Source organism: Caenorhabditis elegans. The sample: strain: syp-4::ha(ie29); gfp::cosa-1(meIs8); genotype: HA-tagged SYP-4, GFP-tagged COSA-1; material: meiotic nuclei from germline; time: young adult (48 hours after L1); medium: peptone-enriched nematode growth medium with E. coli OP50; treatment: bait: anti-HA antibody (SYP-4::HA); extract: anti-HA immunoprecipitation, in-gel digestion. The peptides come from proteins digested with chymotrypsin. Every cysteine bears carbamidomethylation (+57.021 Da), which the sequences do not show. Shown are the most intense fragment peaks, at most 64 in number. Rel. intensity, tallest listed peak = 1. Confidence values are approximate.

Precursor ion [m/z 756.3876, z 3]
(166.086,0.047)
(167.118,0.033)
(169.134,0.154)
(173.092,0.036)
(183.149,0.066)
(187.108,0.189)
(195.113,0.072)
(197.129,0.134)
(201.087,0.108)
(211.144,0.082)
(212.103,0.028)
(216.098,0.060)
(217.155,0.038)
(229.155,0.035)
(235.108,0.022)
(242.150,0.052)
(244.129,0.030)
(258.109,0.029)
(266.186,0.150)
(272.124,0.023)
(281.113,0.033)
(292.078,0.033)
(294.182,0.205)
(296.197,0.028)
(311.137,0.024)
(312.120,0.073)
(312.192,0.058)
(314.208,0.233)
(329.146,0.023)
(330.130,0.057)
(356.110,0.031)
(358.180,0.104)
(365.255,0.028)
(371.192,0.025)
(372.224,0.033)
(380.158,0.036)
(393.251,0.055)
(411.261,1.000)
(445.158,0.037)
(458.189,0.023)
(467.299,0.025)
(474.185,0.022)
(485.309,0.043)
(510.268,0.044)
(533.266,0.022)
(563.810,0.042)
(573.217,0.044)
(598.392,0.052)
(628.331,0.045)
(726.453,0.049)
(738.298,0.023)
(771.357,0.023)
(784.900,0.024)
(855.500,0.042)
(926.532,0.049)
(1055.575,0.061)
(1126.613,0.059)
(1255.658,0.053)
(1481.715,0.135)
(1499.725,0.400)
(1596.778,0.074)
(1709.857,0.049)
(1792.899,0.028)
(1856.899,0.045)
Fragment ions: y2 +VV 217.155, y3 +P 314.208, y4 +P 411.261, b2 +KD 244.129, b3 +K 372.224, b4 +I 485.309, b5 +L 598.392, b6 +Q 726.453, b7 +E 855.500, b8 +A 926.532, b9 +E 1055.575, b10 +A 1126.613, b10^2 563.810, b11 +E 1255.658, b11^2 628.331, b13 +ED 1499.725, b14 +P 1596.778, b15 +L 1709.857, b16 +M(ox) 1856.899, y3-H2O 296.197, y4-H2O 393.251, b4-H2O 467.299, b13-H2O 1481.715, b16-CH4SO 1792.899, internal-PP-CO 167.118, internal-PV-CO 169.134, internal-EA-CO 173.092, internal-PL-CO 183.149, internal-PP 195.113, internal-PV 197.129, internal-EA 201.087, internal-PL 211.144, internal-LQ 242.150, internal-QE 258.109, internal-AEA 272.124, internal-PPV 294.182, internal-QEA-H2O 311.137, internal-EAE-H2O 312.120, internal-QEA 329.146, internal-EAE 330.130, internal-PLM(ox) 358.180, internal-LQE 371.192, internal-AEED 445.158, internal-QEAE 458.189
Call: KDKILQEAEAEEDPLM(ox)PPVV
Estimated probability: 99%
Formula: C99H163N23O35S
Precursor mass error: +0.3 ppm
Intensity explained: 81%
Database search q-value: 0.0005
Protein: Large ribosomal subunit protein uL4m (mrpl-4, O17005)
Residues: 280-299
Neutral mass: 2266.141 Da
Order taken from the database: K1-D2, E12-D13